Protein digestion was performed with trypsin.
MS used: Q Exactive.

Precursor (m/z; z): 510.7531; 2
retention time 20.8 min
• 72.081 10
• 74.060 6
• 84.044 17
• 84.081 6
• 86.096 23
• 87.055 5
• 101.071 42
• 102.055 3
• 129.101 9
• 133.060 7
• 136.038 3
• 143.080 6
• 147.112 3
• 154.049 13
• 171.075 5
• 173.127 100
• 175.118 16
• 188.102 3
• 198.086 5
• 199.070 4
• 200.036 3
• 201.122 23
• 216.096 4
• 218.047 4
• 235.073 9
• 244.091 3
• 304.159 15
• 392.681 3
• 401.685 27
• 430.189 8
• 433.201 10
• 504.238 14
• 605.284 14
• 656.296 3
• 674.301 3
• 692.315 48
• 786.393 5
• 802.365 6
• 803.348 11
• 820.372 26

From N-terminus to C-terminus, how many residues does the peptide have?
Its length is 9 residues.

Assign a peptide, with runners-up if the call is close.
SLQSTAEER (prob. 99%)

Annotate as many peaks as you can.
| m/z | ion |
|---|---|
| 74.060 | imm(T) |
| 84.044 | imm(E-H2O) |
| 86.096 | imm(L/I) |
| 101.071 | imm(Q) |
| 102.055 | imm(E) |
| 173.127 | a_2 |
| 175.118 | y_1 |
| 188.102 | int QS-CO |
| 198.086 | int QS-H2O |
| 201.122 | b_2 |
| 216.096 | int QS |
| 304.159 | y_2 |
| 401.685 | y_7-H2O++ |
| 433.201 | y_3 |
| 504.238 | y_4 |
| 605.284 | y_5 |
| 674.301 | y_6-H2O |
| 692.315 | y_6 |
| 802.365 | y_7-H2O |
| 803.348 | y_7-NH3 |
| 820.372 | y_7 |

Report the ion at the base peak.
That peak, m/z 173.127, is a_2: the first 2 residues (SL), charge 1+, minus CO.

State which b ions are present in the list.
b2.

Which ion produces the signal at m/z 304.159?
The peak at m/z 304.159 comes from y_2, that is, the last 2 residues (ER), charge 1+.